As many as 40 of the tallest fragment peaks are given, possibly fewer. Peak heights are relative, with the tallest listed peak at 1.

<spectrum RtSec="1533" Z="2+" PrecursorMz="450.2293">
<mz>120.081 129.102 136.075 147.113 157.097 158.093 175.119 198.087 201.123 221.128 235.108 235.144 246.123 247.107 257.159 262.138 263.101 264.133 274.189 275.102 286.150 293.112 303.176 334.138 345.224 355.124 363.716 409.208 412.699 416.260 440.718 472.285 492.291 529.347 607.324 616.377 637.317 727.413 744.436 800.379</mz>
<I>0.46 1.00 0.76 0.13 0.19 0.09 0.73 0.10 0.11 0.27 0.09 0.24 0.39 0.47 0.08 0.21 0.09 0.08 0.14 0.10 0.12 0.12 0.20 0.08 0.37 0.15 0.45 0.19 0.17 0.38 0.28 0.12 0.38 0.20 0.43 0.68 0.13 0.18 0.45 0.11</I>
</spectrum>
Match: VYEVFDK (very likely)
Elemental formula: C43H62N8O13
Share of listed intensity explained: 30%
Cleavages seen: 5 of 6
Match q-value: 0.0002
Stretches of unproven order: E3-V4
What each peak is: 147.11 y1; 262.14 y2; 409.21 y3; 637.32 y5; 800.38 y6; 129.10 y1-H2O; 235.14 a2; 120.08 immonium F; 136.08 immonium Y

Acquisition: Cleavage enzyme: trypsin. Acquisition: HCD on Q Exactive.